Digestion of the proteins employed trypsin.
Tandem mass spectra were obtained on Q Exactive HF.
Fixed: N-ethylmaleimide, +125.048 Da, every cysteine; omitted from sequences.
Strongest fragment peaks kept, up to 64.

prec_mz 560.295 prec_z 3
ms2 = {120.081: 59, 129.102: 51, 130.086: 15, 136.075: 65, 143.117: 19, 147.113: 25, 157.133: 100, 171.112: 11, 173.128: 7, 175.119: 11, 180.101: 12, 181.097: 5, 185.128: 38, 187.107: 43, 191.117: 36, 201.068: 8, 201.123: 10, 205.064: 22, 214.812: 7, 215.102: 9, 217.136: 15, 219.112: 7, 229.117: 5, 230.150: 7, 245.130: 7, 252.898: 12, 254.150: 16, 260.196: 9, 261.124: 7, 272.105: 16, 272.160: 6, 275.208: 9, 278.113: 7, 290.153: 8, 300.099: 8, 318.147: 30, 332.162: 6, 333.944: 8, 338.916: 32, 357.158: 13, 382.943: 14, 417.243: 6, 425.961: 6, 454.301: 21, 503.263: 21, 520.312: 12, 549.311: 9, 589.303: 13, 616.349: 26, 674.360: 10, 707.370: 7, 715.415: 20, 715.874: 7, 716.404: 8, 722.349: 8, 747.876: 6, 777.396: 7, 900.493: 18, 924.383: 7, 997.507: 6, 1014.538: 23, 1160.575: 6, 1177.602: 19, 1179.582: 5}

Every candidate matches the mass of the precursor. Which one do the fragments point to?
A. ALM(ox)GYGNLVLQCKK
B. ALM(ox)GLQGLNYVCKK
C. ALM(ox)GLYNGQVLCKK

Answer: C, ALM(ox)GLYNGQVLCKK. b and y ions matched to peaks: 7 for A, 9 for B and 13 for C.

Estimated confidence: 99%
What each peak is:
y(1)-H2O: 129.102
y(1)-NH3: 130.086
Y immonium: 136.075
GL-CO internal: 143.117
y(1): 147.113
a(2): 157.133
GL internal: 171.112
b(2): 185.128
M(ox)G internal: 205.064
y(2): 275.208
YN internal: 278.113
LM(ox)G internal: 318.147
b(3): 332.162
CK internal: 357.158
y(3): 503.263
y(9)++: 589.303
y(4): 616.349
y(11)++: 674.360
y(5): 715.415
y(12)-CH4SO++: 715.874
y(12)++: 747.876
y(7): 900.493
y(8)-NH3: 997.507
y(8): 1014.538
y(9)-NH3: 1160.575
y(9): 1177.602